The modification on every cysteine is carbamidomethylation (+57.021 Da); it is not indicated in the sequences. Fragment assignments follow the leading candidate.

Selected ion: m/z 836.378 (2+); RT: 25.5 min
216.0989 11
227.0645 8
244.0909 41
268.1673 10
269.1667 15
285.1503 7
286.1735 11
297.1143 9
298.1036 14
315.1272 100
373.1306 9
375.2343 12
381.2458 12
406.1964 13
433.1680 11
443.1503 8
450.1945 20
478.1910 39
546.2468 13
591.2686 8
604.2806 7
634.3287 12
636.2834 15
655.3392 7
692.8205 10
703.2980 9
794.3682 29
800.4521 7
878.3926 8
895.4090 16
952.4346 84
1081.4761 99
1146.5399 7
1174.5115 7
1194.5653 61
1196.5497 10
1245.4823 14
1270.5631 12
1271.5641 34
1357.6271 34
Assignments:
* 375.2343 = y3
* 634.3287 = y5
* 794.3682 = y6
* 895.4090 = y7
* 952.4346 = y8
* 1081.4761 = y9
* 1194.5653 = y10
* 1357.6271 = y11
* 244.0909 = b2
* 315.1272 = b3
* 478.1910 = b4
* 591.2686 = b5
* 878.3926 = b8
* 227.0645 = b2-NH3
* 297.1143 = b3-H2O
* 298.1036 = b3-NH3
* 703.2980 = b6-NH3
* 216.0989 = a2
* 450.1945 = a4
* 406.1964 = int(YLE)
Candidates, best first: {"DQAYLEGTCMQSLR": "confident"}
Modified residues: only the fixed ones; Elemental formula: C68H110N20O25S2; Calculated mass: 1670.7392 Da; Backbone bonds with an ion: 9 of 13; Residues whose order the peaks leave open: D1-Q2, M10-Q11, S12-R14

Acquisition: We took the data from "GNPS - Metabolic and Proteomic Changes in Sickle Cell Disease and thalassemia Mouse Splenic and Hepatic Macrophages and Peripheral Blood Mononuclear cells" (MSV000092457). The specimen is from Mus musculus. Sample conditions: material: spleen macrophages; health: beta-thalassemia; genotype: Hbbth3/+ (heterozygous beta1/beta2 globin deletion). Protease for the digest: trypsin. Measurements were performed with timsTOF Pro 2 as the instrument.